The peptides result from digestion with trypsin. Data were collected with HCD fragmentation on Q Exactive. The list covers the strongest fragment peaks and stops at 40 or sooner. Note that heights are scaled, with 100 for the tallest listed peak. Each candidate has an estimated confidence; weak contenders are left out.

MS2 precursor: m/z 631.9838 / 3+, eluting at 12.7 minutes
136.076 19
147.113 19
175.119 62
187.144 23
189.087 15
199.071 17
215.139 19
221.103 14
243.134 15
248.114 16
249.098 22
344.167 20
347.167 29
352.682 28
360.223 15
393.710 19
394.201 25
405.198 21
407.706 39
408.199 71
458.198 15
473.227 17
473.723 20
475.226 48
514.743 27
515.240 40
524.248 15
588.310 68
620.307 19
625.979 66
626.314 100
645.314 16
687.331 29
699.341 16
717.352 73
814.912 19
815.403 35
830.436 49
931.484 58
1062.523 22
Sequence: QHRPGQQMTLEIQGDR
Estimated confidence: very strong
Other possibilities: nothing close
Modifications: none
Calculated monoisotopic mass: 1892.9275 Da
Precursor error: +1.1 ppm
Matched intensity: 78%
Bond coverage: 10 of 15
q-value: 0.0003
Measured neutral mass: 1892.930 Da
Order taken from the database: Q1-H2, R3-Q6, G14-D15
Identified fragments: 175.119 y1, 187.144 internal TL-CO, 215.139 internal TL, 243.134 internal LE, 248.114 b2-H2O, 249.098 b2-NH3, 344.167 b6-NH3++, 347.167 y3, 352.682 b6++, 405.198 b3-NH3, 407.706 b7-H2O++, 408.199 b7-NH3++, 458.198 y4-NH3, 473.227 b8-H2O++, 473.723 b8-NH3++, 475.226 y4, 524.248 b9-NH3++, 588.310 y5, 625.979 prec-H2O+++, 626.314 prec-H2O+++ M+1, 687.331 b6-NH3, 699.341 y6-H2O, 717.352 y6, 814.912 y14++, 830.436 y7, 931.484 y8, 1062.523 y9